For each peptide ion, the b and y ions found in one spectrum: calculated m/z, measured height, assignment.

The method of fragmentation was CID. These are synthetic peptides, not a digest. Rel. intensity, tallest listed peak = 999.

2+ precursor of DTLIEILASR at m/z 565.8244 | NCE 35
175.119	30	y1
217.082	40	b2
262.151	340	y2
330.166	260	b3
333.188	769	y3
401.245	40	y7++
443.250	420	b4
446.272	370	y4
457.787	160	y8++
508.311	80	y9++
559.356	180	y5
572.293	30	b5
685.377	360	b6
688.399	999	y6
798.461	729	b7
801.483	490	y7
869.498	440	b8
914.567	150	y8
956.530	90	b9

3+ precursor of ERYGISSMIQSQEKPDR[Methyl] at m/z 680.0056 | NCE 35
189.135	11	y1
201.111	22	y3++
265.158	99	y4++
286.151	77	b2
304.162	55	y2
329.680	22	y5++
353.680	22	b6++
393.709	66	y6++
397.196	33	b7++
401.214	637	y3
437.225	176	y7++
449.214	88	b3
462.716	132	b8++
501.254	187	y8++
506.236	66	b4
519.258	66	b9++
529.309	483	y4
557.796	208	y9++
583.287	66	b10++
619.320	198	b5
623.316	219	y10++
626.803	110	b11++
658.352	834	y5
666.832	132	y11++
690.832	22	b12++
706.352	77	b6
710.348	154	y12++
755.354	132	b13++
766.891	88	y13++
786.410	285	y6
793.384	450	b7
795.401	121	y14++
819.401	110	b14++
867.928	66	b15++
873.442	713	y7
876.933	362	y15++
924.424	681	b8
925.441	999	b16++
954.983	55	y16++
1001.501	373	y8
1037.508	593	b9
1114.585	110	y9
1165.567	241	b10
1245.626	22	y10
1252.599	88	b11
1380.658	66	b12
1509.700	99	b13

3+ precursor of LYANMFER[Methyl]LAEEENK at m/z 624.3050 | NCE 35
261.156	10	y2
277.155	60	b2
348.192	10	b3
501.764	20	y8++
519.241	20	y4
520.255	20	b8++
566.286	20	y9++
576.797	30	b9++
593.275	20	b5
612.316	70	b10++
639.820	80	y10++
648.284	60	y5
676.837	10	b11++
705.340	30	y11++
719.321	30	y6
741.358	10	b12++
762.362	80	y12++
797.880	999	y13++
805.880	10	b13++
832.405	20	y7
879.412	90	y14++

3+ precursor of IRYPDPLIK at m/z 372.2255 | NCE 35
147.113	20	y1
235.670	380	y4++
260.197	40	y2
265.658	20	b4++
270.192	60	b2
323.171	999	b5++
341.710	50	y6++
423.242	30	y7++
428.240	30	b7++
433.256	90	b3
470.334	589	y4
484.782	10	b8++
501.293	80	y8++
585.361	20	y5
645.336	130	b5

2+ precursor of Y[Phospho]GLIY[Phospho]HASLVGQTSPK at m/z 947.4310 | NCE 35
301.058	20	b2
331.198	100	y3
414.142	110	b3
415.243	60	y8++
432.245	80	y4
458.759	10	y9++
494.277	40	y10++
527.227	80	b4
533.196	40	b8++
560.304	70	y5
562.807	70	y11++
589.738	60	b9++
617.325	779	y6
639.272	20	b10++
667.783	80	b11++
684.321	170	y12++
716.394	440	y7
731.812	120	b12++
740.863	140	y13++
770.256	160	b5
782.336	100	b13++
797.405	300	y14++
825.852	30	b14++
829.478	290	y8
874.378	110	b15++
907.315	719	b6
916.510	999	y9
978.352	290	b7
987.547	360	y10
1065.384	50	b8
1124.606	569	y11
1178.468	150	b9
1277.537	739	b10
1334.558	200	b11
1367.635	340	y12
1462.617	150	b12
1480.720	70	y13
1563.664	60	b13
1650.825	30	y15
1747.749	60	b15

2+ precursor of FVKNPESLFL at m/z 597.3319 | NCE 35
247.144	100	b2
279.170	310	y2
375.239	70	b3
392.254	30	y3
458.250	150	b8++
474.263	20	y8++
479.286	50	y4
489.282	120	b4
523.798	60	y9++
531.785	999	b9++
705.382	110	y6
715.377	110	b6
802.409	90	b7
819.425	190	y7
915.493	649	b8
947.520	589	y8
1046.588	10	y9
1062.562	50	b9